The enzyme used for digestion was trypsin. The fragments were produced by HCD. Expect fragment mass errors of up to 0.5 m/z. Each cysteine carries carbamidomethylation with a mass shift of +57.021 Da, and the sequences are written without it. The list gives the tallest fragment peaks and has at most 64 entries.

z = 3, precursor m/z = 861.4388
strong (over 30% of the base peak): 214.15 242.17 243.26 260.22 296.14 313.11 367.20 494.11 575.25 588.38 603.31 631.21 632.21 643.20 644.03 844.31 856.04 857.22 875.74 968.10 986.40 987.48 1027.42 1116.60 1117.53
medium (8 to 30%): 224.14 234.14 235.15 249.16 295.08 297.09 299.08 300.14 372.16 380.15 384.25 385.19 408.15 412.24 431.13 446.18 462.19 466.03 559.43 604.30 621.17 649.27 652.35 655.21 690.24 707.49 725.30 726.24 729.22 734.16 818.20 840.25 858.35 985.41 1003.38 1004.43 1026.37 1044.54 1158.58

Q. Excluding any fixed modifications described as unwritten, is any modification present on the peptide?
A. No, none to report.

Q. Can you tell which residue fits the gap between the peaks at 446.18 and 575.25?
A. The two peaks differ by 129.07; this matches glutamate (E), residue mass 129.04.

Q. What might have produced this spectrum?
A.
- QLAAQHPDSINQYIQGKDEWIK (99%)

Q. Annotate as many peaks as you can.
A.
y(2) 260.22
y(3) 446.18
y(4) 575.25
y(5) 690.24
y(8) 1003.38
y(9) 1116.60
y(13)++ 818.20
b(2) 242.17
b(3) 313.11
b(4) 384.25
b(6) 649.27
b(8)++ 431.13
b(11)++ 588.38
b(12)++ 652.35
b(18)++ 1004.43
b(2)-H2O 224.14
b(3)-NH3 296.14
b(4)-NH3 367.20
b(10)-NH3 1044.54
b(11)-NH3 1158.58
a(2) 214.15

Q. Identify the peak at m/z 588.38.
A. m/z 588.38 is identified as b(11)++, representing the first 11 residues (QLAAQHPDSIN), charge 2+.

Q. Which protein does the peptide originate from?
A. UPF0157 protein YqkA (yqkA, P54564), residues 287 to 308.

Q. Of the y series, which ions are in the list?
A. y2, y3, y4, y5, y8, y9 and y13.